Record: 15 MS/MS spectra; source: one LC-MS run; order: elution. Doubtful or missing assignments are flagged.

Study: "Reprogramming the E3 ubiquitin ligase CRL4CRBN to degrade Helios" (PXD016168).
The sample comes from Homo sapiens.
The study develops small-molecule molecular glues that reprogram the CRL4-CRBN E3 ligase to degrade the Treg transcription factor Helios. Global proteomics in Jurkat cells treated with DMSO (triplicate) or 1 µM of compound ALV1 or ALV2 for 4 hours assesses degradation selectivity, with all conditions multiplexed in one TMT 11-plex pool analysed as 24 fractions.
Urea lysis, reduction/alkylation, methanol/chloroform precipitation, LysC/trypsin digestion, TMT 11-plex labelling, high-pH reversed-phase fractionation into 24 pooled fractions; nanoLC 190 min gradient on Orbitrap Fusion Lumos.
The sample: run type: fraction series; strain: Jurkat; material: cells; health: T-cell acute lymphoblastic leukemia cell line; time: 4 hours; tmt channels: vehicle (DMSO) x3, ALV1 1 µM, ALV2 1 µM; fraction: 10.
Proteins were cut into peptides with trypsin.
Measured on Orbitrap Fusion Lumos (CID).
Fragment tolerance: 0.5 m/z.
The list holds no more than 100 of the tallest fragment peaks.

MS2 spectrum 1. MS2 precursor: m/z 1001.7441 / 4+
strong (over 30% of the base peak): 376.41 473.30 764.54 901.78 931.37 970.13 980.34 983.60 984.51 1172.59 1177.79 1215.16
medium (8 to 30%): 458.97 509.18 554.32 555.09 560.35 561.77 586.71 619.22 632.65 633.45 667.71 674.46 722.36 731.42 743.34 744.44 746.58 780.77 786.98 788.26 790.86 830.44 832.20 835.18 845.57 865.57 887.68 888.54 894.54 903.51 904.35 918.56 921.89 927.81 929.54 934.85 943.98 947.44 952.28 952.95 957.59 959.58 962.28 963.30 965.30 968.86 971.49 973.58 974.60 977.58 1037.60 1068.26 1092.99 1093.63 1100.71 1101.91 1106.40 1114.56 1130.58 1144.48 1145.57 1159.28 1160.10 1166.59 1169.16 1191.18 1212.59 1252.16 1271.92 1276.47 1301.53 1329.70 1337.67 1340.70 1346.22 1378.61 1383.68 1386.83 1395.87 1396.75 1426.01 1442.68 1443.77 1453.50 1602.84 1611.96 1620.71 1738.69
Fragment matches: 376.41 -> y1 | 473.30 -> y2 | 764.54 -> y5 | 865.57 -> y6 | 1212.59 -> y9 | 1215.16 -> y21++ | 1271.92 -> y22++ | 1383.68 -> y24++ | 722.36 -> b6 | 1166.59 -> b10 | 731.42 -> b13++ | 1252.16 -> b24++ | 931.37 -> b26+++ | 1177.79 -> b33+++ | 746.58 -> y5-H2O | 901.78 -> b16++ or y14++ | 1037.60 -> y18++ or b19++ | 1101.91 -> y19++ or b21++ | 1443.77 -> b13-H2O or b27-H2O++
Candidate: [TMT6plex]-LGHAGGNQSDASHLLNQSGGAGEDC[Carbamidomethyl]QIFSTPGHPK[TMT6plex] via the M+1 peak
Confidence in the match: good, 90%
Order taken from the database: L1-G6, N7-D10, S12-H13, L15-D24, C25-Q26, I27-S29, P31-H33

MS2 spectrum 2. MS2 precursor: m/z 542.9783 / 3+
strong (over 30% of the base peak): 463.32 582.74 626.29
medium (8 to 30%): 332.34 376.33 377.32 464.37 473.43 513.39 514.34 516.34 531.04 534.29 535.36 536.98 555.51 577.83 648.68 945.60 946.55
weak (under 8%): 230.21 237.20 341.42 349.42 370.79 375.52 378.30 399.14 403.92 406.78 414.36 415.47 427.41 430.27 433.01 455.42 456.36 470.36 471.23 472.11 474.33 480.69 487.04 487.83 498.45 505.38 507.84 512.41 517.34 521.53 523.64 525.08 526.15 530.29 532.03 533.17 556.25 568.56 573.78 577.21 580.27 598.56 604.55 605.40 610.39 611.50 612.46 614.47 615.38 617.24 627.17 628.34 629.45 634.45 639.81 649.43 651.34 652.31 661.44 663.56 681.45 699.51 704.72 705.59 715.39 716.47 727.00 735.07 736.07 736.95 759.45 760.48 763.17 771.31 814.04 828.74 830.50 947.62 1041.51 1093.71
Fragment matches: 376.33 -> y1 | 463.32 -> y2 | 534.29 -> y3 | 456.36 -> y6++ | 414.36 -> b2 | 513.39 -> b3 | 614.47 -> b4 | 715.39 -> b5 | 830.50 -> b6 | 945.60 -> b7 | 473.43 -> b7++ | 582.74 -> b9++ | 626.29 -> b10++ | 516.34 -> y3-H2O | 536.98 -> p-H2O+++ | 377.32 -> y1 isotope | 535.36 -> y3 isotope
Candidate: [TMT6plex]-AIVTTDDFASK[TMT6plex] via the M+1 peak
Confidence in the match: firm, 99%
Order taken from the database: A1-I2

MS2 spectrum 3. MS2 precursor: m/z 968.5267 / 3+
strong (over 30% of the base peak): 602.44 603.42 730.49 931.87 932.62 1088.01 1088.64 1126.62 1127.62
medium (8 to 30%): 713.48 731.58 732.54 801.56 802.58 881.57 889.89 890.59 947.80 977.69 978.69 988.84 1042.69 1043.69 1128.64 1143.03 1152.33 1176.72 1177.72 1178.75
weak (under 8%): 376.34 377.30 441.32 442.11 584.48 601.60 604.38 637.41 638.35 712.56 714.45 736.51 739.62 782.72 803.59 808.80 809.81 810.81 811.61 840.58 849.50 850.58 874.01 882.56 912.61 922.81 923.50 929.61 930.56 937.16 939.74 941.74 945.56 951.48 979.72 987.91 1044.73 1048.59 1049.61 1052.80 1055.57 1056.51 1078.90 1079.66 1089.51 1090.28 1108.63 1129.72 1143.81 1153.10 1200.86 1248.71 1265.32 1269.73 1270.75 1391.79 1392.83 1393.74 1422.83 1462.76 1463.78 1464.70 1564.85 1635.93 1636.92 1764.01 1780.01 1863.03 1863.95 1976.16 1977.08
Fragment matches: 376.34 -> y1 | 602.44 -> y3 | 730.49 -> y4 | 801.56 -> y5 | 929.61 -> y6 | 1042.69 -> y7 | 1269.73 -> y9 | 889.89 -> y15++ | 441.32 -> b3 | 881.57 -> b9 | 1055.57 -> b11 | 1126.62 -> b12 | 1391.79 -> b15 | 1462.76 -> b16 | 931.87 -> b20++ | 1088.01 -> b23++ | 584.48 -> y3-H2O | 713.48 -> y4-NH3 | 912.61 -> y6-NH3 | 1108.63 -> b12-H2O | 1143.03 -> b24-H2O++ or b24-NH3++ | 377.30 -> y1 isotope | 714.45 -> y4-NH3 isotope | 802.58 -> y5 isotope | 882.56 -> b9 isotope | 1270.75 -> y9 isotope
Candidate: [TMT6plex]-GPGPGGSAASSAPPAATAQVLQAQPEK[TMT6plex]
Confidence in the match: firm, 99%
Order taken from the database: G1-G3, P4-A9, P13-A15, T17-A18, Q19-V20, P25-E26

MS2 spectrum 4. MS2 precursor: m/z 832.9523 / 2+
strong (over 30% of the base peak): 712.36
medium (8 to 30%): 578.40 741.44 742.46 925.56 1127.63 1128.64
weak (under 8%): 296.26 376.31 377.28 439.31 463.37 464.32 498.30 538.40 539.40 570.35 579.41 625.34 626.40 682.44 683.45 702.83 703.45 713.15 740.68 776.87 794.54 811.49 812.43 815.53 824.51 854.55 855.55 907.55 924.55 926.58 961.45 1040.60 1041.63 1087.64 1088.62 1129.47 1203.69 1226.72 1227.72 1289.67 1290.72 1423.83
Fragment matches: 376.31 -> y1 | 463.37 -> y2 | 578.40 -> y3 | 741.44 -> y4 | 854.55 -> y5 | 925.56 -> y6 | 1040.60 -> y7 | 1127.63 -> y8 | 1226.72 -> y9 | 712.36 -> y11++ | 439.31 -> b4 | 538.40 -> b5 | 625.34 -> b6 | 811.49 -> b8 | 924.55 -> b9 | 1087.64 -> b10 | 1289.67 -> b12 | 377.28 -> y1 isotope | 464.32 -> y2 isotope | 579.41 -> y3 isotope | 926.58 -> y6 isotope
Candidate: LEPVVSDAIYDSK[TMT6plex]
Confidence in the match: firm, 99%
Order taken from the database: L1-E2, P3-V4

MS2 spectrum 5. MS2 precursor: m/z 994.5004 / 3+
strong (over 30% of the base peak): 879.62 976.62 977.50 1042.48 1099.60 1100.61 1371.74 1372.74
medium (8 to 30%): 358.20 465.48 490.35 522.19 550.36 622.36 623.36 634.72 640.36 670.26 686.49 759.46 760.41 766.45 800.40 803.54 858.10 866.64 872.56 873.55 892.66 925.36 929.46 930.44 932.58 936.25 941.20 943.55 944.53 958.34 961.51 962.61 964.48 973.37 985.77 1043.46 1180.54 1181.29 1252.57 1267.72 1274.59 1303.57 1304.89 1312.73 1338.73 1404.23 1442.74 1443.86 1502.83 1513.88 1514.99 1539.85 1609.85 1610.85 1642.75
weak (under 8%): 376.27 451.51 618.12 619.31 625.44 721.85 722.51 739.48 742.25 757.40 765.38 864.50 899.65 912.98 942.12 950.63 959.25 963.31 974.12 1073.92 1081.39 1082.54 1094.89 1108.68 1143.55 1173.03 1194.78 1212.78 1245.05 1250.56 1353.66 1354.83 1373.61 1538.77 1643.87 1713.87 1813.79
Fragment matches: 622.36 -> y6 | 759.46 -> y7 | 872.56 -> y8 | 943.55 -> y9 | 1143.55 -> y11 | 1371.74 -> y13 | 686.49 -> y13++ | 1442.74 -> y14 | 1513.88 -> y15 | 757.40 -> y15++ | 1642.75 -> y16 | 1713.87 -> y17 | 358.20 -> b2 | 640.36 -> b6 | 800.40 -> b7 | 929.46 -> b8 | 1042.48 -> b9 | 1099.60 -> b10 | 550.36 -> b10++ | 1267.72 -> b12 | 1338.73 -> b13 | 1538.77 -> b15 | 1609.85 -> b16 | 1180.54 -> b23++ | 932.58 -> y19-H2O++ | 1274.59 -> y12 or b25++ | 760.41 -> y7 isotope | 930.44 -> b8 isotope | 944.53 -> y9 isotope | 1043.46 -> b9 isotope | 1100.61 -> b10 isotope | 1372.74 -> y13 isotope | 1443.86 -> y14 isotope | 1514.99 -> y15 isotope | 1610.85 -> b16 isotope | 1643.87 -> y16 isotope
Candidate: [TMT6plex]-GAPGGAC[Carbamidomethyl]ELGPAAEAAPMSLAIHSTTGTR via the M+1 peak
Confidence in the match: firm, 99%
Order taken from the database: G1-A2, P3-A6, P11-A12, P17-M18, S19-L20, S24-R29

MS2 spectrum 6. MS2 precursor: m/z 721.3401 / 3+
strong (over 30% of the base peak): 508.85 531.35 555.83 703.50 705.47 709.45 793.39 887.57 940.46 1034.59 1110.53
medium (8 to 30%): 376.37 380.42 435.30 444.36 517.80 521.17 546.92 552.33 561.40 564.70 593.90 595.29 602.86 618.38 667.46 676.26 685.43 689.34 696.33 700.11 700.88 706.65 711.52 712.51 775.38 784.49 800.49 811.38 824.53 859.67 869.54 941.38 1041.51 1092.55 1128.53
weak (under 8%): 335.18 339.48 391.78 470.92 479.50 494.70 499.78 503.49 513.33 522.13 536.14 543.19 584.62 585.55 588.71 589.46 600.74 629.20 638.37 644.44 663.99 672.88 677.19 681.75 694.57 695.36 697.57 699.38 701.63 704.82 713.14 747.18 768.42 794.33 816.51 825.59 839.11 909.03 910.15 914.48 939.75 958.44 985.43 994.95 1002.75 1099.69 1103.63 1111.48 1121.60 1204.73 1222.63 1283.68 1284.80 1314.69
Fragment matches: none made
Candidate: no reliable match

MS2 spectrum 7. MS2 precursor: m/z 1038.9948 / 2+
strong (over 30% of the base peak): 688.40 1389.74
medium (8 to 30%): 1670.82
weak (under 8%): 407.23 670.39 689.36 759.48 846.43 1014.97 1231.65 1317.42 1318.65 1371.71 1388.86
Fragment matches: 407.23 -> y3 | 688.40 -> y6 | 759.48 -> y7 | 846.43 -> y8 | 1231.65 -> b8 | 1318.65 -> b9 | 1389.74 -> b10 | 1670.82 -> b13 | 670.39 -> y6-H2O | 1371.71 -> b10-H2O | 689.36 -> y6 isotope
Candidate: [TMT6plex]-SYLMTNYESAPPSPQY
Confidence in the match: good, 90%
Order taken from the database: S1-E8, P11-S13, P14-Y16

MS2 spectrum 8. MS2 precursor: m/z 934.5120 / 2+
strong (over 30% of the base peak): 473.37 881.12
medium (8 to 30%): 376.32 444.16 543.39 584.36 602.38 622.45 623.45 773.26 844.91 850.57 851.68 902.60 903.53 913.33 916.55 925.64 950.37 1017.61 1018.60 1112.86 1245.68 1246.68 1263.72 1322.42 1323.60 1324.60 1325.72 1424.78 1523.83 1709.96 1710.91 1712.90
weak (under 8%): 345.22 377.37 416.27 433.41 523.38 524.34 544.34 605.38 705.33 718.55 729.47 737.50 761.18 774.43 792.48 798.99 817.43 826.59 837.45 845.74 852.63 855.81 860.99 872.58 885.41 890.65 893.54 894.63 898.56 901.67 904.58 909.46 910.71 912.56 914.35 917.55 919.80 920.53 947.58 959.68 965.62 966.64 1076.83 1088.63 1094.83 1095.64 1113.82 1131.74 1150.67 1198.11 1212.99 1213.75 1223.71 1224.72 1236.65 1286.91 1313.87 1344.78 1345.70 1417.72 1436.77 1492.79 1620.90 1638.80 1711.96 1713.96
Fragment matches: 376.32 -> y1 | 523.38 -> y2 | 622.45 -> y3 | 737.50 -> y4 | 850.57 -> y5 | 965.62 -> y6 | 1223.71 -> y8 | 345.22 -> b1 | 444.16 -> b2 | 543.39 -> b3 | 902.60 -> b6 | 1017.61 -> b7 | 1245.68 -> b9 | 1344.78 -> b10 | 605.38 -> y3-NH3 | 947.58 -> y6-H2O | 416.27 -> a2 | 377.37 -> y1 isotope | 544.34 -> b3 isotope | 903.53 -> b6 isotope | 966.64 -> y6 isotope | 1224.72 -> y8 isotope
Candidate: [TMT6plex]-DVVTEEDLDVFK[TMT6plex] via the M+1 peak
Confidence in the match: firm, 99%
Order taken from the database: none

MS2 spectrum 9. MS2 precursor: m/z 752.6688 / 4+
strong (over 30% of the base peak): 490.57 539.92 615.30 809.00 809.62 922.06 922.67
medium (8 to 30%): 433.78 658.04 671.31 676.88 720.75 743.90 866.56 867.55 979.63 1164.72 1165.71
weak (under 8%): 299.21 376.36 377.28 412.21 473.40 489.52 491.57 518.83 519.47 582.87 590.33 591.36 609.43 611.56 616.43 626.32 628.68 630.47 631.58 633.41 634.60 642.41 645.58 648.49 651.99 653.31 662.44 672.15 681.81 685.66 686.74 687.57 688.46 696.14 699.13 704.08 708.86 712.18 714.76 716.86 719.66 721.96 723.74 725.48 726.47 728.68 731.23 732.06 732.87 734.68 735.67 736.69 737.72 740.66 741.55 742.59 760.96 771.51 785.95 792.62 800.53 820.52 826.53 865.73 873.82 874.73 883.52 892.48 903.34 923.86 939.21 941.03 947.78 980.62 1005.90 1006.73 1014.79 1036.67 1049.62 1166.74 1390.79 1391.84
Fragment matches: 376.36 -> y1 | 809.00 -> y14++ | 539.92 -> y14+++ | 922.06 -> y16++ | 615.30 -> y16+++ | 658.04 -> y17+++ | 1014.79 -> y18++ | 590.33 -> b3 | 866.56 -> b5 | 433.78 -> b5++ | 979.63 -> b6 | 490.57 -> b6++ | 1036.67 -> b7 | 1164.72 -> b8 | 1390.79 -> b10 | 676.88 -> y18+++ or y11++ | 867.55 -> b5 isotope | 980.62 -> b6 isotope | 1165.71 -> b8 isotope | 1391.84 -> b10 isotope
Candidate: [TMT6plex]-SIC[Carbamidomethyl]YLLGQPEPPAPGTALPAPDRK[TMT6plex] via the M+1 peak
Confidence in the match: good, 90%
Order taken from the database: S1-C3, Y4-L5, P9-E10, P11-R23

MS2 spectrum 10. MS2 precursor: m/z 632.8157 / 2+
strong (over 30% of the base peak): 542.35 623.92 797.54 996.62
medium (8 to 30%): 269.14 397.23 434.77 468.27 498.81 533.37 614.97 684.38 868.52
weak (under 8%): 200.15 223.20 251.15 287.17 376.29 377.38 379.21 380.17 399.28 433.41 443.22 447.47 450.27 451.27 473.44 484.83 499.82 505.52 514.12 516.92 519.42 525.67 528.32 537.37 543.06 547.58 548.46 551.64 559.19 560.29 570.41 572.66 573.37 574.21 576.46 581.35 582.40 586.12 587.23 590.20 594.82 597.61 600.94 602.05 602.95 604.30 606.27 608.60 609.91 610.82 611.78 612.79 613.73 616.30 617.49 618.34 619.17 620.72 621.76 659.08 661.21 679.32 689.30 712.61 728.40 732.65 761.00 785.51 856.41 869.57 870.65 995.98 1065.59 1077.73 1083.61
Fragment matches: 269.14 -> y2 | 397.23 -> y3 | 468.27 -> y4 | 581.35 -> y5 | 728.40 -> y6 | 537.37 -> b2 | 684.38 -> b3 | 797.54 -> b4 | 868.52 -> b5 | 996.62 -> b6 | 1083.61 -> b7 | 379.21 -> y3-H2O | 450.27 -> y4-H2O | 1065.59 -> b7-H2O | 623.92 -> p-H2O++ | 582.40 -> y5 isotope | 869.57 -> b5 isotope
Candidate: [TMT6plex]-C[Carbamidomethyl]FFIAQSY
Confidence in the match: firm, 99%
Order taken from the database: C1-F2

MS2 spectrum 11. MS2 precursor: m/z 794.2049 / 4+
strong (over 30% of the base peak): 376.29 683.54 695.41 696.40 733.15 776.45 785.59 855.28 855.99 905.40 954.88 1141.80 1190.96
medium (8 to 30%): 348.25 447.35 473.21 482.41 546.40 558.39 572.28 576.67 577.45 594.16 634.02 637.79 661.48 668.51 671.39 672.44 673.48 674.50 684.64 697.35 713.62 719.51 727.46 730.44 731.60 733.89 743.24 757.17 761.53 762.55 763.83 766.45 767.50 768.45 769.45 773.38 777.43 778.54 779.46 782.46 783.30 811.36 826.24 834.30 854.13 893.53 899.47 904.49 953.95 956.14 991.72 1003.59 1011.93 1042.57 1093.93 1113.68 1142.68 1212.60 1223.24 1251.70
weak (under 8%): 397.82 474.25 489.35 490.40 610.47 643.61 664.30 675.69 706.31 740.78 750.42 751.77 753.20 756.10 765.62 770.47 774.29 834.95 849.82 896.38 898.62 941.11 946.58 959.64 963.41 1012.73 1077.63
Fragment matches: 376.29 -> y1 | 489.35 -> y2 | 673.48 -> y4 | 730.44 -> y5 | 855.28 -> y14++ | 904.49 -> y15++ | 1011.93 -> y17++ | 1141.80 -> y19++ | 695.41 -> b4 | 348.25 -> b4++ | 397.82 -> b5++ | 634.02 -> b9++ | 683.54 -> b10++ | 733.15 -> b11++ | 959.64 -> b15-H2O++ | 558.39 -> b3 or y3-H2O | 674.50 -> y4 isotope | 696.40 -> b4 isotope
Candidate: [TMT6plex]-QAEHVPPYDVVPSMRPVVLVGPSLK[TMT6plex] via the M+1 peak
Confidence in the match: firm, 99%
Order taken from the database: Q1-H4, P7-Y8, P12-V20, P22-S23

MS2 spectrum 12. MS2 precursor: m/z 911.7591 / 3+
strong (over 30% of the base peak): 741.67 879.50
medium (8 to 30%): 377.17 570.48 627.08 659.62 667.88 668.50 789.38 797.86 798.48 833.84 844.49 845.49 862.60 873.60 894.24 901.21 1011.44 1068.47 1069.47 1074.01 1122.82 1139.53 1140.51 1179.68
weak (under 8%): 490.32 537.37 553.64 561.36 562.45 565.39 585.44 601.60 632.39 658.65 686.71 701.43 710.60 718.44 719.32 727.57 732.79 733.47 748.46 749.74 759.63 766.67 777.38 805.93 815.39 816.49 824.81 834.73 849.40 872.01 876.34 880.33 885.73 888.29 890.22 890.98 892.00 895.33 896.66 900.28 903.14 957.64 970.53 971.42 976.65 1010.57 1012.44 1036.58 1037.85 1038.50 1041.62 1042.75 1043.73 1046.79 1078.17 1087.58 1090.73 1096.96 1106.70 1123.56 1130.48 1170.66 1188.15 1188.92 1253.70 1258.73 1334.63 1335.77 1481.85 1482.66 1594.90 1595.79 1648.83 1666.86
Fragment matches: 377.17 -> y3 | 490.32 -> y4 | 561.36 -> y5 | 632.39 -> y6 | 844.49 -> y8 | 1011.44 -> y9 | 1068.47 -> y10 | 570.48 -> y11++ | 627.08 -> y12++ | 585.44 -> b3 | 748.46 -> b4 | 862.60 -> b5 | 976.65 -> b6 | 1334.63 -> b9 | 667.88 -> b9++ | 1481.85 -> b10 | 741.67 -> b10++ | 1594.90 -> b11 | 797.86 -> b11++ | 833.84 -> b12++ | 1122.82 -> b18++ | 970.53 -> y10-H3PO4 | 1041.62 -> y11-H3PO4 | 896.66 -> b14-H3PO4++ | 1074.01 -> b18-H3PO4++ | 1139.53 -> y11 or y20++ | 971.42 -> y10-H3PO4 isotope | 1012.44 -> y9 isotope | 1069.47 -> y10 isotope
Candidate: [TMT6plex]-ILEYNNENDFLAGS[Phospho]PDAAIDSR
Confidence in the match: firm, 98%
Order taken from the database: I1-E3, E7-D9, P15-D16, D20-R22

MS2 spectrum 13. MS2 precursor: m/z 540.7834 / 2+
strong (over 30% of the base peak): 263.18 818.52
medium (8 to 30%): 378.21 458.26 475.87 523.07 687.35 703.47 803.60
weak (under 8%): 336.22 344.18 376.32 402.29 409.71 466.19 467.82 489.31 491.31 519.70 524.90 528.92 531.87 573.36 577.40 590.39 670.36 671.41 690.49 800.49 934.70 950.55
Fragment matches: 263.18 -> y2 | 378.21 -> y3 | 491.31 -> y4 | 590.39 -> b3 | 703.47 -> b4 | 818.52 -> b5 | 800.49 -> b5-H2O | 531.87 -> p-H2O++
Candidate: [TMT6plex]-C[Carbamidomethyl]SIIDPF
Confidence in the match: good, 85%
Not ruled out: [TMT6plex]-C[Carbamidomethyl]SLLDPF, speculative, 10%
Mass alone cannot separate the I and L versions.
Order taken from the database: C1-I3, P6-F7

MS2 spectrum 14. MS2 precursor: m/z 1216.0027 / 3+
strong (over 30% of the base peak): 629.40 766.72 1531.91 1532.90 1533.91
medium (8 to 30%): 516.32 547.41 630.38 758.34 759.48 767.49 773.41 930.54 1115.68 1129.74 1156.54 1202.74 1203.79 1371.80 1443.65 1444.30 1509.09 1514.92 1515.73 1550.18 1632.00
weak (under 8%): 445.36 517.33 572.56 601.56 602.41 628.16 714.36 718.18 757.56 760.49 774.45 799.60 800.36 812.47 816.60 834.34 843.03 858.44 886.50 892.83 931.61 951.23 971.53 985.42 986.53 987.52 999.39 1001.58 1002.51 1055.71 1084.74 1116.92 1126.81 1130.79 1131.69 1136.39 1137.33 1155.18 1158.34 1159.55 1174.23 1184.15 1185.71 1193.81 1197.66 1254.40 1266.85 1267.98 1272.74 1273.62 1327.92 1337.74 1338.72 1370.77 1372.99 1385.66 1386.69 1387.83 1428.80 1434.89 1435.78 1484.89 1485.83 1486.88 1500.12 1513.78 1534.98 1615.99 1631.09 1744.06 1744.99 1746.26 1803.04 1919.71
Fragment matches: 547.41 -> y3 | 759.48 -> y5 | 1129.74 -> y9 | 1266.85 -> y10 | 1434.89 -> y12 | 1531.91 -> y13 | 766.72 -> y13++ | 1631.09 -> y14 | 1744.06 -> y15 | 445.36 -> b3 | 516.32 -> b4 | 629.40 -> b5 | 930.54 -> b8 | 1001.58 -> b9 | 1115.68 -> b10 | 1202.74 -> b11 | 1370.77 -> b13 | 1615.99 -> b16 | 951.23 -> b19++ | 1443.65 -> b29++ | 1185.71 -> b11-NH3 | 1486.88 -> a15 | 1514.92 -> b15 or y13-NH3 | 517.33 -> b4 isotope | 630.38 -> b5 isotope | 760.49 -> y5 isotope | 1130.79 -> y9 isotope | 1267.98 -> y10 isotope | 1435.78 -> y12 isotope | 1744.99 -> y15 isotope
Candidate: [TMT6plex]-AGSALPGFANSPAGSTSVVLVPPAHGTLVPDGNK[TMT6plex] via the M+2 peak
Confidence in the match: fair, 80%
Not ruled out: [TMT6plex]-AGSALPGFAN[Deamidated]SPAGSTSVVLVPPAHGTLVPDGNK[TMT6plex] via the M+1 peak, speculative, 15%
The extra dalton could be deamidation or an isotope peak.

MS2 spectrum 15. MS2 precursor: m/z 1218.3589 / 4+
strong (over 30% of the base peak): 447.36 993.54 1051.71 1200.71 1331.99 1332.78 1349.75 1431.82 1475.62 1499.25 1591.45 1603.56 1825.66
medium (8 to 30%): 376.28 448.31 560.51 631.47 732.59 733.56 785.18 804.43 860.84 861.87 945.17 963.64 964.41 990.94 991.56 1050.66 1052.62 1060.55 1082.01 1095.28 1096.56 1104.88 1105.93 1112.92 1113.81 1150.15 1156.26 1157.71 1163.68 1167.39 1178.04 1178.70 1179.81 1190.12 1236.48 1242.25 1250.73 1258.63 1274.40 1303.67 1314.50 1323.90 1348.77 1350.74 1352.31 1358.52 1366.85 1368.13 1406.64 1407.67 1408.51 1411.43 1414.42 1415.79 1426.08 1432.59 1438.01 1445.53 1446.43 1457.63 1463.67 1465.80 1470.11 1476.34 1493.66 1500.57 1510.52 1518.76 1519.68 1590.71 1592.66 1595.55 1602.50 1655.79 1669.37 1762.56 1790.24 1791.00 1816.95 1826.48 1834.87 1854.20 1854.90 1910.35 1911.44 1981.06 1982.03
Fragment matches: 376.28 -> y1 | 447.36 -> y2 | 560.51 -> y3 | 631.47 -> y4 | 732.59 -> y5 | 963.64 -> y7 | 1050.66 -> y8 | 1163.68 -> y9 | 1178.70 -> b8 | 1348.77 -> b10 | 1981.06 -> b15 | 1331.99 -> b20++ | 1816.95 -> b14-NH3 | 1415.79 -> b22-H2O++ | 1910.35 -> y32++ or b31++ | 1179.81 -> b8 isotope | 1982.03 -> b15 isotope
Candidate: [TMT6plex]-YLSQEEAQAVDQELFNEYQFSVDQLMELAGLSC[Carbamidomethyl]ATAIAK[TMT6plex] via the M+2 peak
Confidence in the match: speculative, 25%
Not ruled out: [TMT6plex]-YLSQEEAQAVDQELFN[Deamidated]EYQFSVDQLMELAGLSC[Carbamidomethyl]ATAIAK[TMT6plex] via the M+1 peak, speculative, 25%; [TMT6plex]-YLSQ[Deamidated]EEAQAVDQELFNEYQFSVDQLMELAGLSC[Carbamidomethyl]ATAIAK[TMT6plex] via the M+1 peak, speculative, 10%; [TMT6plex]-YLSQEEAQAVDQ[Deamidated]ELFNEYQFSVDQLMELAGLSC[Carbamidomethyl]ATAIAK[TMT6plex] via the M+1 peak, speculative, 10%
The extra dalton could be deamidation or an isotope peak.